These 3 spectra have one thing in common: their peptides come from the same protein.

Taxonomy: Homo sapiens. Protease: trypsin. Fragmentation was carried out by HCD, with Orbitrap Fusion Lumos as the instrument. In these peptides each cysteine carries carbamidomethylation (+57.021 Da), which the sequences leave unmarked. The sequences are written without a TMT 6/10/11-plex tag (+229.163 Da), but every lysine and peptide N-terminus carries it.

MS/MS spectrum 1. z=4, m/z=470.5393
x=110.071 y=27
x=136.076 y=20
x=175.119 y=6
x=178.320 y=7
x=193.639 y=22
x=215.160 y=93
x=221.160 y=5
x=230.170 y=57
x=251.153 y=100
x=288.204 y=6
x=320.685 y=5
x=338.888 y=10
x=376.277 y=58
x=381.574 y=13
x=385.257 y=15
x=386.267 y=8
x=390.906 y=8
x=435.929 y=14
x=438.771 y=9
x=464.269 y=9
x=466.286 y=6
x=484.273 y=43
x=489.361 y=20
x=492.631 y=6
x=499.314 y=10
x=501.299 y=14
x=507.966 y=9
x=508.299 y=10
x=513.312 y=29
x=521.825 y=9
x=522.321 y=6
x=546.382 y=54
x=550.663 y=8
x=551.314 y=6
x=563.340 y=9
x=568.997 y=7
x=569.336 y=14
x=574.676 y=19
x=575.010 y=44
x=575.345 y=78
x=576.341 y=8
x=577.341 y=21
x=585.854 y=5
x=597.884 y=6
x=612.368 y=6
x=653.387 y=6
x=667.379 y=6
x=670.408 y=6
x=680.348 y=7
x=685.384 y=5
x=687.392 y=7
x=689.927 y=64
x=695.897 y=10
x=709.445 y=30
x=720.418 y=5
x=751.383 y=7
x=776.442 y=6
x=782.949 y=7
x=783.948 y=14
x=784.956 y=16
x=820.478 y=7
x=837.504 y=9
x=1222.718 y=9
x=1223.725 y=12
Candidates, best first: {"RDPSKQYGLK": 0.99}
What each peak is: 136.076 immonium Y | 193.639 b1++ | 230.170 tag ion | 251.153 b2++ | 376.277 y1 | 390.906 b6+++ | 464.269 b8+++ | 466.286 prec-NH3++++ | 484.273 b2-NH3 | 489.361 y2 | 501.299 b2 | 513.312 b5-NH3++ | 521.825 b5++ | 546.382 y3 | 577.341 b6-NH3++ | 585.854 b6++ | 597.884 y6++ | 670.408 int PSKQ | 685.384 b4 | 689.927 y8++ | 695.897 b8++ | 709.445 y4 | 820.478 y5-NH3 | 837.504 y5

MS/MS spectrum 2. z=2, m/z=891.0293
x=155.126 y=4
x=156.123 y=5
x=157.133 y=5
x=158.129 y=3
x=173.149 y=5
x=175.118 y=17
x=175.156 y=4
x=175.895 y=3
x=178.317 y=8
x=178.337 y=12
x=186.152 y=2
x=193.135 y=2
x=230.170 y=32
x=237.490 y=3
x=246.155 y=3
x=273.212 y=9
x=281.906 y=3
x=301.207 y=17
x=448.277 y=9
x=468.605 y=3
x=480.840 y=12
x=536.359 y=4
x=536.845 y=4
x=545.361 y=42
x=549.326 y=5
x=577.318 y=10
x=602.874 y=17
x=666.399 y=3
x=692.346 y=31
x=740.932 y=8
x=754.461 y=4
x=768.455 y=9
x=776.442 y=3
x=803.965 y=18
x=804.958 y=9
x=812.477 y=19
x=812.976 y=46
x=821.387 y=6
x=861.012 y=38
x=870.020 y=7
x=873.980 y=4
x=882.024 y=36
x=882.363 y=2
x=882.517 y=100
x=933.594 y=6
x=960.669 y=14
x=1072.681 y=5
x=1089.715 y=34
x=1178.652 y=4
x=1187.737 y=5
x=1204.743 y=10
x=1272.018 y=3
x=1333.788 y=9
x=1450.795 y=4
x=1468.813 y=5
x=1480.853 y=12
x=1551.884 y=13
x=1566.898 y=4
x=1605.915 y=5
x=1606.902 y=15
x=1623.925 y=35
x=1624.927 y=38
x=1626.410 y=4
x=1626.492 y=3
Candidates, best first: {"AFEDEKKAR": 0.99}
What each peak is: 175.118 y1 | 230.170 tag ion | 246.155 y2 | 273.212 a1 | 301.207 b1 | 448.277 b2 | 480.840 y4++ | 536.359 y5-H2O++ | 536.845 y5-NH3++ | 545.361 y5++ | 549.326 a3 | 577.318 b3 | 602.874 y6++ | 692.346 b4 | 740.932 y8++ | 768.455 b7++ | 821.387 b5 | 882.024 prec-H2O++ | 882.517 prec-NH3++ | 960.669 y4 | 1072.681 y5-NH3 | 1089.715 y5 | 1178.652 b6 | 1204.743 y6 | 1333.788 y7 | 1480.853 y8

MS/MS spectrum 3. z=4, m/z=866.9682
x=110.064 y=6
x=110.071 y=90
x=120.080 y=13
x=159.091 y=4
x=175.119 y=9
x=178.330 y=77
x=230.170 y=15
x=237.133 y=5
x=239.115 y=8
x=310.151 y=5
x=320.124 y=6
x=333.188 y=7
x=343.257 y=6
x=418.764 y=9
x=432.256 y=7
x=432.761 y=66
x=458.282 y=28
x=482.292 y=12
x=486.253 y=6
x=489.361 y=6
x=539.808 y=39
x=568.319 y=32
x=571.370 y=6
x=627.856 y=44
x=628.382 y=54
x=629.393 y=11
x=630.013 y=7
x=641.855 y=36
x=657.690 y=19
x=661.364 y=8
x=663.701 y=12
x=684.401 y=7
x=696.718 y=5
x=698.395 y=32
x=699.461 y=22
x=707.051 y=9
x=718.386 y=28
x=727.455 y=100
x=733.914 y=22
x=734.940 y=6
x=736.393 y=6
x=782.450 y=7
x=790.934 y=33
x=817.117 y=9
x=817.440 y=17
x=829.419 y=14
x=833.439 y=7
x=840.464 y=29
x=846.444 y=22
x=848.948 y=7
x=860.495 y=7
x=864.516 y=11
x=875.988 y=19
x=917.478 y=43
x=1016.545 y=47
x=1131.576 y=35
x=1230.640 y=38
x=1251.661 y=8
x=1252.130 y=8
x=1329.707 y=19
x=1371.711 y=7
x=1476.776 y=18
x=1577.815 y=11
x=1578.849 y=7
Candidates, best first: {"IDLGVHVDGFIANVAHTFVVDVAQGTQVTGR": 0.99}
What each peak is: 110.071 immonium H | 120.080 immonium F | 175.119 y1 | 230.170 tag ion | 237.133 int VH | 239.115 int HT | 310.151 int AHT | 320.124 int DGF | 333.188 y3 | 343.257 b1 | 432.256 y4 | 432.761 b6++ | 458.282 b2 | 482.292 b7++ | 539.808 b8++ | 568.319 b9++ | 571.370 b3 | 628.382 b4 | 630.013 b16+++ | 641.855 b10++ | 661.364 y6 | 663.701 b17+++ | 698.395 b11++ | 699.461 a5 | 718.386 y7 | 727.455 b5 | 733.914 b12++ | 790.934 b13++ | 817.117 b21+++ | 829.419 y8-NH3 | 840.464 b14++ | 846.444 y8 | 848.948 y16-H2O++ | 864.516 b6 | 875.988 b15++ | 917.478 y9 | 1016.545 y10 | 1131.576 y11 | 1230.640 y12 | 1329.707 y13 | 1476.776 y14 | 1577.815 y15

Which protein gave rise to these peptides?
Proliferation-associated protein 2G4 (PA2G4, Q9UQ80).

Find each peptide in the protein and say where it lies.
IDLGVHVDGFIANVAHTFVVDVAQGTQVTGR (108-138), RDPSKQYGLK (249-258), AFEDEKKAR (282-290).

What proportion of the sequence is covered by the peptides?
13% of the sequence (50 out of 394 residues).